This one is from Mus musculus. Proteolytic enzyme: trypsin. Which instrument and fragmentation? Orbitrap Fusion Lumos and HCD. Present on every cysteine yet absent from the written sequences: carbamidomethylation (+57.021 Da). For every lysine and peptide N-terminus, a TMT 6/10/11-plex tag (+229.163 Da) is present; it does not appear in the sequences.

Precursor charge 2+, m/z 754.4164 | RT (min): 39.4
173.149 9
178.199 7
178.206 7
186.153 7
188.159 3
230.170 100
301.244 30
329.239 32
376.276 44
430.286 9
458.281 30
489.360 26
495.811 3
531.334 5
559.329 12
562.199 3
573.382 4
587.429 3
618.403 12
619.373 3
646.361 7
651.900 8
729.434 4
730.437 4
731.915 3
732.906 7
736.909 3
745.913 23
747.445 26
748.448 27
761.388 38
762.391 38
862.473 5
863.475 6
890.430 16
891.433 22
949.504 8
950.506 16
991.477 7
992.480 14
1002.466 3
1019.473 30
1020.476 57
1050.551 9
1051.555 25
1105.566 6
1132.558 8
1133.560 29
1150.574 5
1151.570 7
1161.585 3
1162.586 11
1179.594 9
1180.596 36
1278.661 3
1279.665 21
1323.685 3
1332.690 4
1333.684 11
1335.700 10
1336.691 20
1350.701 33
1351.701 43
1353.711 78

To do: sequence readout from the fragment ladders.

With a charge of 2+, the precursor at m/z 754.4164 amounts to 1506.818 Da as a neutral molecule.

y series, read from the C-terminus, beginning at water plus a proton (19.018):
y1 376.276: +357.258 = K(+229.16)
y2 489.360: +113.084 = L/I
y3 618.403: +129.043 = E
y4 747.445: +129.042 = E
y5 862.473: +115.028 = D
y6 949.504: +87.031 = S
y7 1050.551: +101.047 = T
y8 1179.594: +129.043 = E
Remainder from the last y ion to MH+: 328.23 = V with the terminal +229.16

Start at 1.007 (a proton) and follow the b series from the N-terminus:
b1 329.239: +328.232 = V with the terminal +229.16
b2 458.281: +129.042 = E
b3 559.329: +101.048 = T
b4 646.361: +87.032 = S
b5 761.388: +115.027 = D
b6 890.430: +129.042 = E
b7 1019.473: +129.043 = E
b8 1132.558: +113.085 = L/I
From the last b ion up to MH+ less water: 357.26 = K(+229.16)

Result: VETSDEEIK, 1506.818 Da (calculated). The masses do not tell L from I, so that choice is not read from the ladders.

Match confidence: 99%
Peak annotations: 230.170 tag ion, 301.244 a1, 329.239 b1, 376.276 y1, 430.286 a2, 458.281 b2, 489.360 y2, 531.334 a3, 559.329 b3, 618.403 y3, 646.361 b4, 729.434 y4-18, 747.445 y4, 761.388 b5, 862.473 y5, 890.430 b6, 949.504 y6, 991.477 a7, 1019.473 b7, 1050.551 y7, 1132.558 b8, 1161.585 y8-18, 1179.594 y8